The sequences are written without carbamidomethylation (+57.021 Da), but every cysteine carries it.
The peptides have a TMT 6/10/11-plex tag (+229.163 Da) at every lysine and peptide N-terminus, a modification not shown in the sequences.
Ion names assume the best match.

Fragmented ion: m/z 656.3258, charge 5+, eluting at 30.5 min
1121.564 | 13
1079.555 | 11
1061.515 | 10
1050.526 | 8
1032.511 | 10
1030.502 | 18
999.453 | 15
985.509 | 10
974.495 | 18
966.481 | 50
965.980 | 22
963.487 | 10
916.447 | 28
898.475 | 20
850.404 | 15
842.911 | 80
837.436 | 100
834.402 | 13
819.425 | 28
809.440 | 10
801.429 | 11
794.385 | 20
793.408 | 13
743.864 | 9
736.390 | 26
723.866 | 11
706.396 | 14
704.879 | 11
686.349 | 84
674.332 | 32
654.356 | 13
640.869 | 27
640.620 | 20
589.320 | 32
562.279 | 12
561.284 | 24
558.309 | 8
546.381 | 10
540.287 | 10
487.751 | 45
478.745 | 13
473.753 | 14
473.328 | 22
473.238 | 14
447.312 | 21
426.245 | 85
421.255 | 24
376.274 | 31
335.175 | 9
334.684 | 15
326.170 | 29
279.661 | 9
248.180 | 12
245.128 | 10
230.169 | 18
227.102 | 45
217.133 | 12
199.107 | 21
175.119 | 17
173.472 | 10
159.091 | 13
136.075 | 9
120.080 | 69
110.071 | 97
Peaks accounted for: [(175.119, "y1 +R"), (421.255, "y3 +FV"), (558.309, "y4 +H"), (279.661, "y4^2+"), (1061.515, "y8"), (686.349, "y11^2+ +GPR"), (743.864, "y12^2+ +D"), (794.385, "y13^2+ +T"), (842.911, "y14^2+ +P"), (562.279, "y14^3+"), (916.447, "y15^2+ +F"), (965.980, "y16^2+ +V"), (1030.502, "y17^2+ +E"), (589.320, "b3 +MLD"), (736.390, "b4 +F"), (837.436, "b5 +T"), (974.495, "b6 +H"), (487.751, "b6^2+"), (1121.564, "b7 +F"), (561.284, "b7^2+"), (674.332, "b9^2+ +PE"), (723.866, "b10^2+ +V"), (335.175, "y5-NH3^2+"), (834.402, "y14-NH3^2+"), (819.425, "b5-H2O"), (478.745, "b6-H2O^2+"), (809.440, "a5"), (199.107, "int(PT)"), (217.133, "int(FP-CO)"), (227.102, "int(PE)"), (245.128, "int(FP)"), (326.170, "int(PEV)"), (473.238, "int(FPEV)"), (110.071, "immonium H"), (120.080, "immonium F"), (136.075, "immonium Y"), (230.169, "cleaved tag"), (966.481, "y16^2+ isotope")]
Proposed peptides:
  MLDFTHFPEVFPTDGPRPYDQHFVR (0.99)
Modifications: only the fixed ones
Molecular formula: C150[13C]4H218N37[15N]O40S
Theoretical neutral mass: 3276.6018 Da
Precursor error: -2.8 ppm
Explained intensity: 71%
Bond coverage: 16 of 24
Taxon: Chaetomium thermophilum
Observed mass: 3276.593 Da

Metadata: The sample was obtained from Thermochaetoides thermophila. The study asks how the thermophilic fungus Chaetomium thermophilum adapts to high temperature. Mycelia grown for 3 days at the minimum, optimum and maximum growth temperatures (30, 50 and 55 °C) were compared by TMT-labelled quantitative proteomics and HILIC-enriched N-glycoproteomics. Recorded for this sample: strain: CGMCC 3.17990; material: mycelium; medium: CCM medium; time: 3 days growth; temperature: 30, 50 and 55 °C mixed in one TMT set; fraction: 12. Digest: trypsin. These are HCD spectra acquired on Q Exactive Plus.